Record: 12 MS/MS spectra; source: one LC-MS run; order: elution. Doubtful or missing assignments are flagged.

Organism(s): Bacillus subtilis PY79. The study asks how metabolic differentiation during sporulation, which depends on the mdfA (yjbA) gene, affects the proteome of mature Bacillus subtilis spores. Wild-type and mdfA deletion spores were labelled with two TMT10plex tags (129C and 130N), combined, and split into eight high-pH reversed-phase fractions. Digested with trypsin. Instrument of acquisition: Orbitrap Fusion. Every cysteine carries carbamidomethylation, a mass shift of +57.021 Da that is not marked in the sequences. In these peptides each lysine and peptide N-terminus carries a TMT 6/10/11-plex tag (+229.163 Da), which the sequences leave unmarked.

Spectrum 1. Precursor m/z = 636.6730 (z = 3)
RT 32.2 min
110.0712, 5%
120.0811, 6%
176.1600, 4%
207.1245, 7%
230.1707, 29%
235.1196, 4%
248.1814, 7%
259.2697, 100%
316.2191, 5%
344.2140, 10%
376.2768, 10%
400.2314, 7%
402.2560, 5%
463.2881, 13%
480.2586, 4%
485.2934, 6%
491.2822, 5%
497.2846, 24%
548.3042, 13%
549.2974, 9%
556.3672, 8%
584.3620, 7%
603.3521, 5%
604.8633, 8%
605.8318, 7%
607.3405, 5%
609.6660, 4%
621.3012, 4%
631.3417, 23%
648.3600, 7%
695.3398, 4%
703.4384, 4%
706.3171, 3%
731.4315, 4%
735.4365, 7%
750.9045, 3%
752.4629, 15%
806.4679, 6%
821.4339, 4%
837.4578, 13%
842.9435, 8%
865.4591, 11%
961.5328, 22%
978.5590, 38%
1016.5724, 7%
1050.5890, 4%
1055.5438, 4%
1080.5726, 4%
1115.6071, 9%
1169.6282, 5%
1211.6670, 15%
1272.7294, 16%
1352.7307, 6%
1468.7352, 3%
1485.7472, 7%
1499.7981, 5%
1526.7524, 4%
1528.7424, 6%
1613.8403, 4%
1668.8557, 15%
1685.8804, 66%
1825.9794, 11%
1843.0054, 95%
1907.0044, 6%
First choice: NFGM[Oxidation]PHPEGYRK isolated at M+1
P(correct): 0.99
Monoisotopic mass: 1905.9925 Da
Protein match: Acetyl-coenzyme A carboxylase carboxyl transferase subunit alpha (accA, O34847)
Taxon: Bacillus subtilis
Order not shown by the fragments: P5-H6, P7-E8, G9-R11
Peak annotations: 110.0712 imm(H), 120.0811 imm(F), 230.1707 cleaved tag, 316.2191 a1, 344.2140 b1, 376.2768 y1, 463.2881 a2, 491.2822 b2, 548.3042 b3, 631.3417 b4-CH4SO, 695.3398 b4, 735.4365 y4-NH3, 752.4629 y4, 865.4591 b6-CH4SO, 961.5328 y6-NH3, 978.5590 y6, 1352.7307 y10-CH4SO, 1499.7981 y11-CH4SO, 1907.0044 precursor

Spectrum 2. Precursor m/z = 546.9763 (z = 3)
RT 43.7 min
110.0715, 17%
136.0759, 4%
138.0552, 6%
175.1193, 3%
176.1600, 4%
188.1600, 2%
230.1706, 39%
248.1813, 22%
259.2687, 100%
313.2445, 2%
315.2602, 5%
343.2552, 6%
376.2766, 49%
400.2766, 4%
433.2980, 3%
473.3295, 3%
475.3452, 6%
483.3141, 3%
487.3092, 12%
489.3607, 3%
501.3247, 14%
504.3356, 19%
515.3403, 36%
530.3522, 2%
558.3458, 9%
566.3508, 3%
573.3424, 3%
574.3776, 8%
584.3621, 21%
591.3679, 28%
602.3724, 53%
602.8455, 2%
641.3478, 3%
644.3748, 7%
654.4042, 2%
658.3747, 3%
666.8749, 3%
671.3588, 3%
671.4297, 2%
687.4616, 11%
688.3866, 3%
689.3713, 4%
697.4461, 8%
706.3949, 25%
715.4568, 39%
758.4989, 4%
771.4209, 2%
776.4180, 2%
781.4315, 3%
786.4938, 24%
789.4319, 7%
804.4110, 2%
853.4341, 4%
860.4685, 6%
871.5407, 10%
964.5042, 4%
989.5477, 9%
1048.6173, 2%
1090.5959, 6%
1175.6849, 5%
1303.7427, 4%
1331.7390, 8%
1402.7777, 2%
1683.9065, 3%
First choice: IGTTLAM[Oxidation]N[Deamidated]SQK
P(correct): 0.90
Monoisotopic mass: 1637.9064 Da
Protein match: Sporulation protein YpeB (ypeB, P38490)
Taxon: Bacillus subtilis
Order not shown by the fragments: none
Peak annotations: 230.1706 cleaved tag, 315.2602 a1, 343.2552 b1, 376.2766 y1, 400.2766 b2, 473.3295 a3, 483.3141 b3-H2O, 487.3092 y2-NH3, 501.3247 b3, 504.3356 y2, 574.3776 a4, 584.3621 b4-H2O, 591.3679 y3, 602.3724 b4, 687.4616 a5, 688.3866 y4-H2O, 689.3713 y4-NH3, 697.4461 b5-H2O, 706.3949 y4, 715.4568 b5, 758.4989 a6, 786.4938 b6, 789.4319 y5-CH4SO, 853.4341 y5, 860.4685 y6-CH4SO

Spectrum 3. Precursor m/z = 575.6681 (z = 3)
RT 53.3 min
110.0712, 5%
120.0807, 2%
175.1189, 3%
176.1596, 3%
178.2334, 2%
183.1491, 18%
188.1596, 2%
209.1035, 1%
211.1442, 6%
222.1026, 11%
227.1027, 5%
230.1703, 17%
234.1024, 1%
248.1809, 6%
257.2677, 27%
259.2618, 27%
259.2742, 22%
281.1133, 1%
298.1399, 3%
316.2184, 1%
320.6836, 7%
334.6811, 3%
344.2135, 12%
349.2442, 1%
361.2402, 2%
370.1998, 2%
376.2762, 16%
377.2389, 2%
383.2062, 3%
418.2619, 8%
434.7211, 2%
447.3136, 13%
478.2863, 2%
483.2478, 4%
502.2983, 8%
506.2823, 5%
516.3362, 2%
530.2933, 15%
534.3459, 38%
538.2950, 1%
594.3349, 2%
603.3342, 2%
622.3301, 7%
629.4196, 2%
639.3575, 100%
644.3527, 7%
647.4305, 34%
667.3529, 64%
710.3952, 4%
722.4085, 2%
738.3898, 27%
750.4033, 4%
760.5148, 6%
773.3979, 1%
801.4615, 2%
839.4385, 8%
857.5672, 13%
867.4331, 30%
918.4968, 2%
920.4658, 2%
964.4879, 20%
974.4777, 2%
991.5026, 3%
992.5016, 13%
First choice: NWHAEPILSAK isolated at M+1
P(correct): 0.99
Monoisotopic mass: 1722.9823 Da
Protein match: Alkaline phosphatase 4 (phoA, P19406)
Taxon: Bacillus subtilis
Order not shown by the fragments: none
Peak annotations: 110.0712 imm(H), 183.1491 PI-CO internal, 209.1035 HA internal, 211.1442 PI internal, 227.1027 EP internal, 230.1703 cleaved tag, 298.1399 AEP internal, 316.2184 a1, 344.2135 b1, 376.2762 y1, 447.3136 y2, 502.2983 a2, 516.3362 y3-H2O, 530.2933 b2, 534.3459 y3, 629.4196 y4-H2O, 647.4305 y4, 667.3529 b3, 710.3952 a4, 738.3898 b4, 760.5148 y5, 839.4385 a5, 857.5672 y6, 867.4331 b5, 964.4879 b6

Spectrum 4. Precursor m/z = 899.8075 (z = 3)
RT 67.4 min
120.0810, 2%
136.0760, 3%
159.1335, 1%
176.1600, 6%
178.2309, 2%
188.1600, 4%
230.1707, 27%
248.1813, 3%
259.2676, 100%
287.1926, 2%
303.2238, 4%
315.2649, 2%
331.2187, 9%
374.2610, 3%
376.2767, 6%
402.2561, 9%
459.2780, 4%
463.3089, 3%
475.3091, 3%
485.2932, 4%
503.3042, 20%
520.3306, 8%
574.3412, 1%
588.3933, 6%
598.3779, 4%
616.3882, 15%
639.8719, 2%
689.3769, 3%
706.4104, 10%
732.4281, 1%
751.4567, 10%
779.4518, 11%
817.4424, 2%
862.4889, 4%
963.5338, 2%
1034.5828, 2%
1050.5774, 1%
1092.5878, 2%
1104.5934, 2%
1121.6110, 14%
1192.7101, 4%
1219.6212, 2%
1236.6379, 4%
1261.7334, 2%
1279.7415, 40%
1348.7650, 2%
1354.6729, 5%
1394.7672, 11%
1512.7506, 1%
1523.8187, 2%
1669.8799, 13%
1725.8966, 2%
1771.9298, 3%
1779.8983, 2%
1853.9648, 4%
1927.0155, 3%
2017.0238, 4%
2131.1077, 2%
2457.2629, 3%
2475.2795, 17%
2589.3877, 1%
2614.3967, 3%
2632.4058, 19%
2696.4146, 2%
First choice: TATIYM[Oxidation]TFEN[Deamidated]SKEWGSK
P(correct): 0.99
Monoisotopic mass: 2696.3976 Da
Protein match: Spore coat protein GerQ (gerQ, P39620)
Taxon: Bacillus subtilis
Order not shown by the fragments: T7-F8, K12-E13
Peak annotations: 120.0810 imm(F), 136.0760 imm(Y), 230.1707 cleaved tag, 303.2238 a1, 331.2187 b1, 374.2610 a2, 376.2767 y1, 402.2561 b2, 463.3089 y2, 475.3091 a3, 485.2932 b3-H2O, 503.3042 b3, 520.3306 y3, 574.3412 SKE internal, 588.3933 a4, 598.3779 b4-H2O, 616.3882 b4, 689.3769 y4-NH3, 706.4104 y4, 751.4567 a5, 779.4518 b5, 817.4424 y5-H2O, 862.4889 b6-CH4SO, 963.5338 b7-CH4SO, 1192.7101 y6, 1261.7334 y7-H2O, 1279.7415 y7, 1354.6729 b10-CH4SO, 1394.7672 y8, 1523.8187 y9, 1771.9298 y11, 2131.1077 y14-CH4SO

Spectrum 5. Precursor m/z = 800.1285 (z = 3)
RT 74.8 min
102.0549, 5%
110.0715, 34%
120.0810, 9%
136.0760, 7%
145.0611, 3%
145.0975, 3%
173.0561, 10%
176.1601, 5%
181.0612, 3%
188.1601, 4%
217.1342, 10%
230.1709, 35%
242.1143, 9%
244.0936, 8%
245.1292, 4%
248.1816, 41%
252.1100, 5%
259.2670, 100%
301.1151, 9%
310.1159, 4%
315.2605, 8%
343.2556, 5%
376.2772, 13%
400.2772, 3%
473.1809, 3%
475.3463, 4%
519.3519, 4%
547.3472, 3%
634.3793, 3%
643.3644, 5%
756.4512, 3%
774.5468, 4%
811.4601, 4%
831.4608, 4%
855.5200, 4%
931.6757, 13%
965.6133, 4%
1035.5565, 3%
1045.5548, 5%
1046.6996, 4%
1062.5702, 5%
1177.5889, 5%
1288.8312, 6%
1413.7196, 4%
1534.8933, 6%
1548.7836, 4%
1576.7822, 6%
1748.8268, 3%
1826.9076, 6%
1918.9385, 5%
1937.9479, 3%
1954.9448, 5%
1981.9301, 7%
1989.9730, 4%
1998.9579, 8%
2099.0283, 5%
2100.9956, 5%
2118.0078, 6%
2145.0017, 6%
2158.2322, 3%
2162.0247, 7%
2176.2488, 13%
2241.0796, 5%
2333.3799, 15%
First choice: LGFSM[Oxidation]NVDLEDVKVK isolated at M+1
P(correct): 0.90
Monoisotopic mass: 2396.3594 Da
Protein match: Homoserine dehydrogenase (hom, P19582)
Taxon: Bacillus subtilis
Order not shown by the fragments: M5-D8, L9-E10, V12-K13
Peak annotations: 102.0549 imm(E), 120.0810 imm(F), 230.1709 cleaved tag, 315.2605 a1, 343.2556 b1, 376.2772 y1, 400.2772 b2, 475.3463 y2, 519.3519 a3, 547.3472 b3, 634.3793 b4, 831.4608 b6-CH4SO, 931.6757 y4, 1045.5548 b8-CH4SO, 1046.6996 y5, 1288.8312 y7

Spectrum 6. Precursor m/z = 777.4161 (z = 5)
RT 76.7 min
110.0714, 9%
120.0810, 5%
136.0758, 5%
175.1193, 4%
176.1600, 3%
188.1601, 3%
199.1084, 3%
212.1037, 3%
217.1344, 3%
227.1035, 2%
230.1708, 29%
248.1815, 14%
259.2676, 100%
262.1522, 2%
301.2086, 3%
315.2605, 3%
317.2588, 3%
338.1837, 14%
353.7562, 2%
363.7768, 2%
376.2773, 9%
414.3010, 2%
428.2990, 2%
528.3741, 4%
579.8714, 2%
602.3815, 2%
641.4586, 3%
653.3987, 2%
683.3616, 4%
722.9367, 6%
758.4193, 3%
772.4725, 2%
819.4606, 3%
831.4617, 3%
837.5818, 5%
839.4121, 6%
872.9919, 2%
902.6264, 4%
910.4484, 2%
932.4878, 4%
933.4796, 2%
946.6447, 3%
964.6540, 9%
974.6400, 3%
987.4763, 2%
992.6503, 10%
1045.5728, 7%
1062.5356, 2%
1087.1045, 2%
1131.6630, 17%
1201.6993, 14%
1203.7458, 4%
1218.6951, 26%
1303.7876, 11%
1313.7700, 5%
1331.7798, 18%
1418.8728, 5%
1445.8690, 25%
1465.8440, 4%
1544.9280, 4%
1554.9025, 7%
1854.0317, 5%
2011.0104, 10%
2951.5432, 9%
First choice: AFKPNDSILVAEQPEQCKDIAPFAADYR isolated at M+2
P(correct): 0.70
Competing matches: AFKPNDSILVAEQPEQ[Deamidated]CKDIAPFAADYR isolated at M+1 0.15
The extra dalton could be deamidation or an isotope peak.
Protein match: Uncharacterized protein YyaL (yyaL, P37512)
Taxon: Bacillus subtilis
Peak annotations for the first candidate: 120.0810 imm(F), 136.0758 imm(Y), 175.1193 y1, 230.1708 cleaved tag, 301.2086 b1, 338.1837 y2, 722.9367 b9++, 772.4725 b10++, 839.4121 y7, 910.4484 y8, 987.4763 PEQCKD internal, 1131.6630 b6, 1218.6951 b7, 1303.7876 a8, 1313.7700 b8-H2O, 1331.7798 b8

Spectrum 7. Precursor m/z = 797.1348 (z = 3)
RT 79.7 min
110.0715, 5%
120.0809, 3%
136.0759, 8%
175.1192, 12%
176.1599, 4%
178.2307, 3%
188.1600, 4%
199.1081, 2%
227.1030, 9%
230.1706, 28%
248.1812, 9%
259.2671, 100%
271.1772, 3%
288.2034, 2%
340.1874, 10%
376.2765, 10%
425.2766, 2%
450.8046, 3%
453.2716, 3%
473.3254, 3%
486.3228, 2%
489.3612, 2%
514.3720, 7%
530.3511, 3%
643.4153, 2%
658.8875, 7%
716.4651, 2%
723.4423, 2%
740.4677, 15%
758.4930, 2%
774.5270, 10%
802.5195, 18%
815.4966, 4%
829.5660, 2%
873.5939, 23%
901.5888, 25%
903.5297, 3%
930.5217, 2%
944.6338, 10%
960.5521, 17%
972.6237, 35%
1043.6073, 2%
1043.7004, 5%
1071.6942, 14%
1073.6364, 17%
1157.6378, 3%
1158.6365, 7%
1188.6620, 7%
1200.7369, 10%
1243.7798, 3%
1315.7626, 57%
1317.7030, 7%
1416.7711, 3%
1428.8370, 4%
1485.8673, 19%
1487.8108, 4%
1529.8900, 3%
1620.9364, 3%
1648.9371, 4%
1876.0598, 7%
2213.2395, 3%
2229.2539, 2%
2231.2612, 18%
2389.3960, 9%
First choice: GKGTVAVEDIGYPELILR isolated at M+1
P(correct): 0.99
Monoisotopic mass: 2387.3830 Da
Protein match: Glutathione-independent formaldehyde dehydrogenase (yycR, Q45604)
Taxon: Bacillus subtilis
Order not shown by the fragments: G1-T4
Peak annotations: 136.0759 imm(Y), 175.1192 y1, 199.1081 PE-CO internal, 227.1030 PE internal, 230.1706 cleaved tag, 271.1772 y2-NH3, 288.2034 y2, 340.1874 PEL internal, 453.2716 PELI internal, 514.3720 y4, 643.4153 y5, 723.4423 y6-NH3, 740.4677 y6, 774.5270 a4, 802.5195 b4, 873.5939 a5, 901.5888 b5, 903.5297 y7, 944.6338 a6, 960.5521 y8, 972.6237 b6, 1043.7004 a7, 1071.6942 b7, 1073.6364 y9, 1188.6620 y10, 1200.7369 b8, 1315.7626 b9, 1317.7030 y11, 1416.7711 y12, 1428.8370 b10, 1485.8673 b11, 1487.8108 y13, 1620.9364 a12, 1648.9371 b12

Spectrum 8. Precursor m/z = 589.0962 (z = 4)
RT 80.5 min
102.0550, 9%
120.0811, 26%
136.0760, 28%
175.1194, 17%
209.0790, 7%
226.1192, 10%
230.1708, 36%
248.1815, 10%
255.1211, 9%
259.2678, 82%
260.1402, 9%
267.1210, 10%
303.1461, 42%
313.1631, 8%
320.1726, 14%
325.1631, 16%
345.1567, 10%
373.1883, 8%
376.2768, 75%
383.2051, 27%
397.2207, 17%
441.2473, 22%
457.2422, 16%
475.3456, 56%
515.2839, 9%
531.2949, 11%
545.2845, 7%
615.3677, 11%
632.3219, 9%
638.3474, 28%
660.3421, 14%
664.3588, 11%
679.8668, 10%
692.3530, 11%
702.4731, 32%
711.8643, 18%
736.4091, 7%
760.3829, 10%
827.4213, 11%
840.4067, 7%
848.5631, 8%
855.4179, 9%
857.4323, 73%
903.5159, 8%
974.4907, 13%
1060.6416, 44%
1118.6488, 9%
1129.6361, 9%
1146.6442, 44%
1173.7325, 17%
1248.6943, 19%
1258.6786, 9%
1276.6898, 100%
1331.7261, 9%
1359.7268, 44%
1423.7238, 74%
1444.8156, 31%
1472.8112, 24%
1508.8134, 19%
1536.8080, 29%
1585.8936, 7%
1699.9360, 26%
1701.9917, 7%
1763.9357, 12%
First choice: VSDEEKEM[Oxidation]LLNLVK isolated at M+3
P(correct): 0.99
Monoisotopic mass: 2349.3434 Da
Protein match: Spore coat protein W (cotW, Q08310)
Taxon: Bacillus subtilis
Order not shown by the fragments: V1-D3, E5-K6, N11-L12
Peak annotations: 102.0550 imm(E), 230.1708 cleaved tag, 376.2768 y1, 475.3456 y2, 531.2949 b3, 638.3474 b7++, 660.3421 b4, 702.4731 y4, 711.8643 b8++, 1118.6488 a6, 1146.6442 b6

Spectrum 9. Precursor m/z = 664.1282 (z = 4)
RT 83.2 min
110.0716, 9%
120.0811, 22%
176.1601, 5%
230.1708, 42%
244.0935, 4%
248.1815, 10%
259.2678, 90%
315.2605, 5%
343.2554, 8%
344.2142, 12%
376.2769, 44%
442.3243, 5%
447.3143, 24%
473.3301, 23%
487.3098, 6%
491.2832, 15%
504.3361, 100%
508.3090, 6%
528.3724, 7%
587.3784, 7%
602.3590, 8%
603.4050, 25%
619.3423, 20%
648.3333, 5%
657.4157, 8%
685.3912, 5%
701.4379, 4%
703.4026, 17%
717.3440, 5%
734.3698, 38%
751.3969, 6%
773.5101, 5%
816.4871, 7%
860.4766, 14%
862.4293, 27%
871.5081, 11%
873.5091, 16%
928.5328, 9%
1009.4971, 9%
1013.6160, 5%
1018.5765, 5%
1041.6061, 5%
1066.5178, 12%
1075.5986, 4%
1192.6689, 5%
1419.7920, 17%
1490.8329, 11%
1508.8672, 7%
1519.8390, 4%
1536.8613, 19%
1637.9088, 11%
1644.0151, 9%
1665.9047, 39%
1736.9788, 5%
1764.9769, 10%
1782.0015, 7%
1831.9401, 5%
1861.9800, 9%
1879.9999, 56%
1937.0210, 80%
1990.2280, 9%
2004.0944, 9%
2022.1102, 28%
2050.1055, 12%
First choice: NFQDQFGLKEVDGLVGAK isolated at M+1
P(correct): 0.99
Monoisotopic mass: 2651.4891 Da
Protein match: Spore cortex-lytic enzyme (sleB, P50739)
Taxon: Bacillus subtilis
Order not shown by the fragments: L8-K9
Peak annotations: 120.0811 imm(F), 230.1708 cleaved tag, 244.0935 QD internal, 344.2142 b1, 376.2769 y1, 447.3143 y2, 487.3098 y3-NH3, 491.2832 b2, 504.3361 y3, 528.3724 GLK internal, 603.4050 y4, 619.3423 b3, 657.4157 GLKE internal, 717.3440 b4-NH3, 734.3698 b4, 773.5101 y6, 862.4293 b5, 871.5081 y7-NH3, 1009.4971 b6, 1066.5178 b7, 1508.8672 a9, 1519.8390 b9-NH3, 1536.8613 b9, 1637.9088 a10, 1644.0151 y12, 1665.9047 b10, 1736.9788 a11, 1764.9769 b11, 1861.9800 b12-H2O, 1879.9999 b12, 1937.0210 b13, 2022.1102 a14, 2050.1055 b14

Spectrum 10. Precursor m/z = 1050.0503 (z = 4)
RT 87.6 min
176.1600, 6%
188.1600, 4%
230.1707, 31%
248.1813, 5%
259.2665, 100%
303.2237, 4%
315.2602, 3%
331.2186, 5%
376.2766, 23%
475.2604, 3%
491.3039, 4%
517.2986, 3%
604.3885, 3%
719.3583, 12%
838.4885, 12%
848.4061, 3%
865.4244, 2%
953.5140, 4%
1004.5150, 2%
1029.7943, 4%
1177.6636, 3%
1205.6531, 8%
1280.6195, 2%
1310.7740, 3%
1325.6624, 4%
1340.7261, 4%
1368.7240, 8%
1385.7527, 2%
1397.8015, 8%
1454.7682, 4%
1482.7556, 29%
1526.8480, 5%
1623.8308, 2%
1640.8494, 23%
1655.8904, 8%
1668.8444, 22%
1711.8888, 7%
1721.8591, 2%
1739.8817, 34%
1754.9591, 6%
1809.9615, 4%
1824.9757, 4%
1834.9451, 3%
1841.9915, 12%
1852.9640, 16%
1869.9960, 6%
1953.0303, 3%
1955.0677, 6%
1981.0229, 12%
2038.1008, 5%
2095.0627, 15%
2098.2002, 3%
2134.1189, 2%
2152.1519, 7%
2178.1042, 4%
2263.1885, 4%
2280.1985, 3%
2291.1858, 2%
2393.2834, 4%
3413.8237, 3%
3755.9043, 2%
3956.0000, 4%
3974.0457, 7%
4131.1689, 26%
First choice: TWSDEKYNWALQNM[Oxidation]ISVEESKDSFLDK isolated at M+1
P(correct): 0.98
Monoisotopic mass: 4195.1595 Da
Protein match: Spore coat protein S (cotS, P46914)
Taxon: Bacillus subtilis
Order not shown by the fragments: S3-D4, S23-F24
Peak annotations: 230.1707 cleaved tag, 303.2237 a1, 331.2186 b1, 376.2766 y1, 491.3039 y2, 517.2986 b2, 604.3885 y3, 719.3583 b4, 838.4885 y5, 848.4061 b5, 953.5140 y6, 1177.6636 a6, 1205.6531 b6, 1310.7740 y7, 1340.7261 a7, 1368.7240 b7, 1397.8015 y8, 1454.7682 a8, 1482.7556 b8, 1526.8480 y9, 1640.8494 a9, 1655.8904 y10, 1668.8444 b9, 1711.8888 a10, 1721.8591 b10-H2O, 1739.8817 b10, 1754.9591 y11, 1824.9757 y12-NH3, 1834.9451 b11-H2O, 1841.9915 y12, 1852.9640 b11, 1953.0303 a12, 1955.0677 y13, 1981.0229 b12, 2038.1008 y14-CH4SO, 2095.0627 b13, 2152.1519 y15-CH4SO, 2178.1042 b14-CH4SO, 2291.1858 b15-CH4SO, 3413.8237 y23-CH4SO

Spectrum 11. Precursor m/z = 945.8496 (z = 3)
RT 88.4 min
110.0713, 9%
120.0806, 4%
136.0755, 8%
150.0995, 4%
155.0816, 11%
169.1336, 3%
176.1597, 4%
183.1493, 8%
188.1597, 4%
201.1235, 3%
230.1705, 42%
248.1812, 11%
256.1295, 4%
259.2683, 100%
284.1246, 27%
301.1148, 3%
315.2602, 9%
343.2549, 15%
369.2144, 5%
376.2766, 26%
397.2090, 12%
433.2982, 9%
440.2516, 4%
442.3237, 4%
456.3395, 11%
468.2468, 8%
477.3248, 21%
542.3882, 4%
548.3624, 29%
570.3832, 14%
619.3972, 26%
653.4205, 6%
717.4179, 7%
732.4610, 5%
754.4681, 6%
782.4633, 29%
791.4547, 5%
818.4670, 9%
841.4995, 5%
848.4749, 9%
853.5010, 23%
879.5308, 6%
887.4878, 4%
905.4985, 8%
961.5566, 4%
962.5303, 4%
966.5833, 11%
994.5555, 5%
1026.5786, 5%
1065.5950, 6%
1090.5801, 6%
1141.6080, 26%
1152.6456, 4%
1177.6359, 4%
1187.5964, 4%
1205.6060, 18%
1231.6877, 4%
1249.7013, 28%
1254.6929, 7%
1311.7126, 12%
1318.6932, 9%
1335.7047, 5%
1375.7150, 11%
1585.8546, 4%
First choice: IINM[Oxidation]TSGQDLGPLPGELAYAATK isolated at M+1
P(correct): 0.99
Monoisotopic mass: 2833.5301 Da
Protein match: Uncharacterized oxidoreductase YjdA (yjdA, O31642)
Taxon: Bacillus subtilis
Order not shown by the fragments: G7-Q8, P12-L13, G15-E16
Peak annotations: 136.0755 imm(Y), 155.0816 GP internal, 230.1705 cleaved tag, 284.1246 PGE internal, 301.1148 GQD internal, 315.2602 a1, 343.2549 b1, 376.2766 y1, 397.2090 LPGE internal, 456.3395 b2, 468.2468 PGELA internal, 477.3248 y2, 542.3882 a3, 548.3624 y3, 570.3832 b3, 619.3972 y4, 653.4205 b4-CH4SO, 717.4179 b4, 754.4681 b5-CH4SO, 782.4633 y5, 818.4670 b5, 841.4995 b6-CH4SO, 853.5010 y6, 887.4878 b6-H2O, 905.4985 b6, 966.5833 y7, 1026.5786 b8-CH4SO, 1090.5801 b8, 1141.6080 b9-CH4SO, 1152.6456 y9, 1187.5964 b9-H2O, 1205.6060 b9, 1231.6877 y10-H2O, 1249.7013 y10, 1254.6929 b10-CH4SO, 1311.7126 b11-CH4SO, 1318.6932 b10, 1375.7150 b11, 1585.8546 b13

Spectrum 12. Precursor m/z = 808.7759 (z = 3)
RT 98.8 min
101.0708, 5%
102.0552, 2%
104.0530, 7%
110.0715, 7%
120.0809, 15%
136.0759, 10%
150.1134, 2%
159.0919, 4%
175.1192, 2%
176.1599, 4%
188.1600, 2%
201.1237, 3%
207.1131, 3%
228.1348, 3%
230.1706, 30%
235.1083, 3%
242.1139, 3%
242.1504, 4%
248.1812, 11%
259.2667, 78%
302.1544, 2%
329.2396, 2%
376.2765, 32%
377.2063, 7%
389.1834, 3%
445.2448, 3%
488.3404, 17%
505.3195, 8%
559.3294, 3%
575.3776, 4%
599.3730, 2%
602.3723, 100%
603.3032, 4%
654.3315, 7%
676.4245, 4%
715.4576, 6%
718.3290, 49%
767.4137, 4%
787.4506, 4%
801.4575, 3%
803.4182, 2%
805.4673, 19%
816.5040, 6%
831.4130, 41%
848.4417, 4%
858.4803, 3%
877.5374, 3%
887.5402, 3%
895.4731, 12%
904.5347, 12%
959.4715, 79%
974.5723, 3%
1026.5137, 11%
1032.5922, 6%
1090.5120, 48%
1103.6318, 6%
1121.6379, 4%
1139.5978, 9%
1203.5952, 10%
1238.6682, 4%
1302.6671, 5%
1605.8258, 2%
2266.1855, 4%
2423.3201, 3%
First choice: M[Oxidation]PEDLQMLVFSATIPEK isolated at M+1
P(correct): 0.99
Monoisotopic mass: 2422.2894 Da
Protein match: DEAD-box ATP-dependent RNA helicase CshB (cshB, P54475)
Taxon: Bacillus subtilis
Order not shown by the fragments: P2-E3
Peak annotations: 101.0708 imm(Q), 102.0552 imm(E), 104.0530 imm(M), 120.0809 imm(F), 207.1131 FS-CO internal, 230.1706 cleaved tag, 235.1083 FS internal, 242.1504 LQ internal, 376.2765 y1, 377.2063 b1, 505.3195 y2, 602.3723 y3, 603.3032 b3, 654.3315 b4-CH4SO, 715.4576 y4, 718.3290 b4, 767.4137 b5-CH4SO, 803.4182 a5, 816.5040 y5, 831.4130 b5, 887.5402 y6, 895.4731 b6-CH4SO, 959.4715 b6, 974.5723 y7, 1026.5137 b7-CH4SO, 1090.5120 b7, 1103.6318 y8-H2O, 1121.6379 y8, 1139.5978 b8-CH4SO, 1203.5952 b8, 1238.6682 b9-CH4SO, 1302.6671 b9